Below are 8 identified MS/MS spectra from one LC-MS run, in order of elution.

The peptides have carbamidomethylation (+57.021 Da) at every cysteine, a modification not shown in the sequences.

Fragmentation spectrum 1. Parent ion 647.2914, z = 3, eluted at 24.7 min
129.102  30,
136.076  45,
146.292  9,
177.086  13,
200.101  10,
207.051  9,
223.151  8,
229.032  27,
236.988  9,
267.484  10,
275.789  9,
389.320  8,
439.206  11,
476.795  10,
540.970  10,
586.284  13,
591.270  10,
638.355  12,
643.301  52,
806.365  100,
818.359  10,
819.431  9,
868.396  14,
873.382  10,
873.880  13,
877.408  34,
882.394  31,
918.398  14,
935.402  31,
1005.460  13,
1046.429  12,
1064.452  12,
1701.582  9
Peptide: KGEEAAGYAQESQREEAS
Match probability: 90%
Peak assignments: imm. Y 136.076, y(2) 177.086, int(AQ) 200.101, b(9)++ 439.206, b(6) 586.284, y(5) 591.270, b(7) 643.301, b(8) 806.365, b(16)-H2O++ 873.382, b(16)-NH3++ 873.880, b(9) 877.408, b(16)++ 882.394, y(8) 935.402, b(10) 1005.460, y(9)-NH3 1046.429

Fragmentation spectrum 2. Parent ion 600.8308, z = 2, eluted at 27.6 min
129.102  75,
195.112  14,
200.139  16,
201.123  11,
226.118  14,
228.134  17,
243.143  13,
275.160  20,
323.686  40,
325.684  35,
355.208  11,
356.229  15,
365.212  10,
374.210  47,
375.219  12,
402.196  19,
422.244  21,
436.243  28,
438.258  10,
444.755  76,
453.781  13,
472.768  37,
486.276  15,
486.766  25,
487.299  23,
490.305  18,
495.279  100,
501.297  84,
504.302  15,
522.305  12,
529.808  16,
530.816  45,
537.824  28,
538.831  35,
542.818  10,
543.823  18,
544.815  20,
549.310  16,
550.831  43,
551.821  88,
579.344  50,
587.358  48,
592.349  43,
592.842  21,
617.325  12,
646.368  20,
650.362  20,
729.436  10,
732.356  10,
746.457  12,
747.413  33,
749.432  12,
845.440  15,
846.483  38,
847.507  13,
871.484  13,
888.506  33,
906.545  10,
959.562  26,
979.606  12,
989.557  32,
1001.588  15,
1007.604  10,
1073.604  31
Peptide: KNILDSKPTAN
Match probability: 90%
Peak assignments: b(2)-NH3 226.118, b(2) 243.143, b(3) 356.229, y(4) 402.196, y(6) 617.325, y(7) 732.356, y(8) 845.440

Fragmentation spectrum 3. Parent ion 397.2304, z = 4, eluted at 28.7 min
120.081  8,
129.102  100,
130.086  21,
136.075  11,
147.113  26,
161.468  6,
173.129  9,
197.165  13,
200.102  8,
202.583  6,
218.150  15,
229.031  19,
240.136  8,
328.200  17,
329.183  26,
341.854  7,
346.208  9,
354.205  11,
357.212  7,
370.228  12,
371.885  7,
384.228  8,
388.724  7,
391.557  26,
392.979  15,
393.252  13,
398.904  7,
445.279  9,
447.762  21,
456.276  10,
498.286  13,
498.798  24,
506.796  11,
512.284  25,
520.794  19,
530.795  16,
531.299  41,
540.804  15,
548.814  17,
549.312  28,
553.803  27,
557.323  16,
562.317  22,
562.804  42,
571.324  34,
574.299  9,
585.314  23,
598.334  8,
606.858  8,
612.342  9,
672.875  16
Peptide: KRLDRLEETVQAK
Match probability: 99%
Peak assignments: y(1)-H2O 129.102, y(1)-NH3 130.086, y(1) 147.113, y(2) 218.150, y(3)-H2O 328.200, y(3)-NH3 329.183, y(3) 346.208, p-NH3++++ 392.979, y(4) 445.279, b(7)-NH3++ 447.762, b(7)++ 456.276, b(8)-NH3++ 512.284, b(8)++ 520.794, b(9)-H2O++ 562.317, b(9)-NH3++ 562.804, b(9)++ 571.324, b(10)-NH3++ 612.342

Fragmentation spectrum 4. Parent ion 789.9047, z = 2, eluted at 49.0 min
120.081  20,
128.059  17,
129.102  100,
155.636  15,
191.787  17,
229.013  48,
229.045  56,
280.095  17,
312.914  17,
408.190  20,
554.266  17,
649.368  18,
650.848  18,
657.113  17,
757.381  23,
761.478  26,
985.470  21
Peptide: KTIDDLEDKLKCT
Match probability: 90%
Peak assignments: y(2) 280.095, y(3) 408.190, y(5) 649.368

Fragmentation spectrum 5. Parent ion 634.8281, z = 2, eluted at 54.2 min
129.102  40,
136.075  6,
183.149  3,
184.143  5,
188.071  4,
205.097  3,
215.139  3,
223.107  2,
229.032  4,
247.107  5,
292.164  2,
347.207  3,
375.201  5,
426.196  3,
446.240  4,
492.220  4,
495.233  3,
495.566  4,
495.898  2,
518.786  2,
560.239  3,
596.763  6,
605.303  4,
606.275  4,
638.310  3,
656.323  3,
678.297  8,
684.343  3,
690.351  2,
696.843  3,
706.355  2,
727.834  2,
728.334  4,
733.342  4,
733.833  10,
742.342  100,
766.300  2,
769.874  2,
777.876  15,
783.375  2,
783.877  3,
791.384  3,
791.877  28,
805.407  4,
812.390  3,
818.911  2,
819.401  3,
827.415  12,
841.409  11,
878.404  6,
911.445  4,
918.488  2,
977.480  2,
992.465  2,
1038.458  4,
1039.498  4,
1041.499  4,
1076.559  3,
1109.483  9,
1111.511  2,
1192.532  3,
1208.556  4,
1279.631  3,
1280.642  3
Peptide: KVEIDTKSYW
Match probability: 85%
Peak assignments: imm. Y 136.075, y(1) 205.097, y(5) 684.343, y(8) 1041.499

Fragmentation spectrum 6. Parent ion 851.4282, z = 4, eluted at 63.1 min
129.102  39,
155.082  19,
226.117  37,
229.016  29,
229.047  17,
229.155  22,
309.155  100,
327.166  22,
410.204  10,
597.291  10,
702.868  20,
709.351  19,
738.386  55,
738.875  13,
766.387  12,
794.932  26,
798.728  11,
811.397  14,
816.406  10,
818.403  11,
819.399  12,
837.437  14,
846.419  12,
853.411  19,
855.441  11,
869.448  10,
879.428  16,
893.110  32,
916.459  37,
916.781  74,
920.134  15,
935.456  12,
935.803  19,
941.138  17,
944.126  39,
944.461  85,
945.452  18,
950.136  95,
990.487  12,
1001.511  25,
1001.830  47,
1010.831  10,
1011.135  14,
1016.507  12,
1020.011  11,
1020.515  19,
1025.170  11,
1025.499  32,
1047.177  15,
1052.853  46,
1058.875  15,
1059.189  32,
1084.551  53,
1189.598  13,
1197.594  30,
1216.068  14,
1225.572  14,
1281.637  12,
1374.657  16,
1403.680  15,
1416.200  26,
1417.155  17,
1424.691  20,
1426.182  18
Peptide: KSPSPPDGSPAATPEIRVNHEPEPAGGATPGATLP
Match probability: 90%
Peak assignments: int(PAG) 226.117, y(2) 229.155, int(SPAA) 327.166, b(13)++ 597.291, b(7) 709.351, b(8) 766.387, b(23)+++ 798.728, y(25)+++ 818.403, b(9) 853.411, b(28)+++ 916.459, b(29)+++ 950.136, b(31)+++ 1001.511, y(31)+++ 1001.830, b(20)++ 1020.011, b(20)++ 13C 1020.515, b(32)+++ 1025.170, b(32)+++ 13C 1025.499, b(21)++ 1084.551, b(23)++ 1197.594, b(25)++ 1281.637, b(29)-NH3++ 1416.200, b(29)++ 1424.691

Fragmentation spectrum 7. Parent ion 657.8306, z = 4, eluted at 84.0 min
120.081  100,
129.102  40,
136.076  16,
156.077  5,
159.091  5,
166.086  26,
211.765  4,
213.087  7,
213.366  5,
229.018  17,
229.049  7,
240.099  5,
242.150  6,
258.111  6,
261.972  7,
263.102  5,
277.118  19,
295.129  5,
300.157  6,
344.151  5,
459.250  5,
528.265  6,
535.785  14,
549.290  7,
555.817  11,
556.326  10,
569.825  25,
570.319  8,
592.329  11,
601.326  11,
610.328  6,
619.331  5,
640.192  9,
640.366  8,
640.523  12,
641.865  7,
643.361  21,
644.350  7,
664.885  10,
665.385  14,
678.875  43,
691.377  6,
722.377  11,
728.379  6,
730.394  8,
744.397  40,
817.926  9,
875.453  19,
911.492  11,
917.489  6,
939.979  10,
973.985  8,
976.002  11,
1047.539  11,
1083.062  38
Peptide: KRPQRATSNVFAMFDQSQIQEF
Match probability: 90%
Peak assignments: imm. F 120.081, y(1) 166.086, int(QE-H2O) 240.099, int(QI) 242.150, int(QE) 258.111, int(FD) 263.102, y(2)-H2O 277.118, y(2) 295.129, b(10)++ 569.825, b(11)++ 643.361, b(12)++ 678.875, b(13)++ 744.397, b(14)++ 817.926, b(15)++ 875.453, b(17)-H2O++ 973.985

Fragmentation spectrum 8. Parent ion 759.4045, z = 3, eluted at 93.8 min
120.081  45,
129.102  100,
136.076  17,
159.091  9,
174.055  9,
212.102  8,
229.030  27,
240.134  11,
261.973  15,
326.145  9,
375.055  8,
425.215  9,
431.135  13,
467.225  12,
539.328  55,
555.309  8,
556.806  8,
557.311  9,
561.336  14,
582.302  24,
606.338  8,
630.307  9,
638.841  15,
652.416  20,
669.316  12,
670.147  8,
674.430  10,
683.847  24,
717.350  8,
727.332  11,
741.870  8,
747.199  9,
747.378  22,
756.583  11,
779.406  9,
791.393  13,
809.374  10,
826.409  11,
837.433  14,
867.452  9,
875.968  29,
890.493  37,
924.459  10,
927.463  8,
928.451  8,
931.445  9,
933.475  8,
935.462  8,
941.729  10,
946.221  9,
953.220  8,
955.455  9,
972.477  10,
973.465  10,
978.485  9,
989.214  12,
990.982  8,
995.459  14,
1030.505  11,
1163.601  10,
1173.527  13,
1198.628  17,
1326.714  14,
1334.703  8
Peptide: KEPSIKCVDMVVSELTATIR
Match probability: 90%
Peak assignments: b(2)-H2O 240.134, b(5) 555.309, y(5) 561.336, y(6) 674.430, b(7)-NH3 826.409, y(8) 890.493, b(17)-H2O++ 935.462, y(12) 1334.703

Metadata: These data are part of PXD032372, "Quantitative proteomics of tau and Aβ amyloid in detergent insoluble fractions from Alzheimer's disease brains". Sample organism: Homo sapiens. Conditions of this sample: material: frontal cortex; clinical group: Alzheimer's disease. The enzyme used for digestion was Lys-N. Which instrument and fragmentation? Orbitrap Eclipse and HCD.